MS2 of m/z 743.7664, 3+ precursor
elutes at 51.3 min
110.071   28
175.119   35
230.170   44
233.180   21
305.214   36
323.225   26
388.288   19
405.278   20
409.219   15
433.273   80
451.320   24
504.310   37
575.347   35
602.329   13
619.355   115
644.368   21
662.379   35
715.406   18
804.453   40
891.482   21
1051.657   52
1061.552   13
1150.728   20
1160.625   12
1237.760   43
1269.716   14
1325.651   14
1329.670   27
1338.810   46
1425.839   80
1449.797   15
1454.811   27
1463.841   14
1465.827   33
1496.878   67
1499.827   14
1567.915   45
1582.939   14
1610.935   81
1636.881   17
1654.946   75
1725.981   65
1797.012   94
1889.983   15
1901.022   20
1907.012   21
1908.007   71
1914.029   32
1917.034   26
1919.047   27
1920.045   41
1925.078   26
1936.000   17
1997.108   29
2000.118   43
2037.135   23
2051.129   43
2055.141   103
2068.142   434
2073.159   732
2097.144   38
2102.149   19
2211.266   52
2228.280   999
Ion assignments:
* 175.119 = y1
* 409.219 = y3
* 619.355 = y5
* 1051.657 = y6
* 1150.728 = y7
* 1237.760 = y8
* 1338.810 = y9
* 1425.839 = y10
* 1496.878 = y11
* 1567.915 = y12
* 1654.946 = y13
* 1725.981 = y14
* 1797.012 = y15
* 433.273 = b1
* 504.310 = b2
* 575.347 = b3
* 662.379 = b4
* 804.453 = b6
* 891.482 = b7
* 1610.935 = b11
* 602.329 = y5-NH3
* 644.368 = b4-H2O
* 715.406 = b5-H2O
* 1061.552 = b9-H2O
* 1160.625 = b10-H2O
* 405.278 = a1
* 1582.939 = a11
* 305.214 = intact tag
Top candidate: [+304.2071]-QAASAASTSVK[+304.2071]PIFSR [0.99]
Modified residues: a TMTpro tag on the N-terminus and a TMTpro tag on K11
Chemical formula: C86[13C]14H167N23[15N]4O29
Calculated mass: 2228.2774 Da
Matched intensity: 28%
Cleavages seen: 13 of 15
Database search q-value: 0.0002
Protein match: NADH dehydrogenase [ubiquinone] 1 alpha subcomplex subunit 6 (Ndufa6, D4A3V2)
Location: 10-25
Taxon: Rattus norvegicus
Residues the ladder does not order: P12-I13, F14-S15

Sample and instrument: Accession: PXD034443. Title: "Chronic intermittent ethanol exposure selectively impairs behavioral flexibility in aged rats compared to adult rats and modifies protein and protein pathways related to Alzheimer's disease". Derived from Rattus norvegicus. Experimental condition: material: hippocampus; time: young adult (8 weeks old at start); tmt mix: ethanol gavage and water gavage rats; fraction: 17. The digestion used trypsin. Analysis was carried out on Q Exactive HF.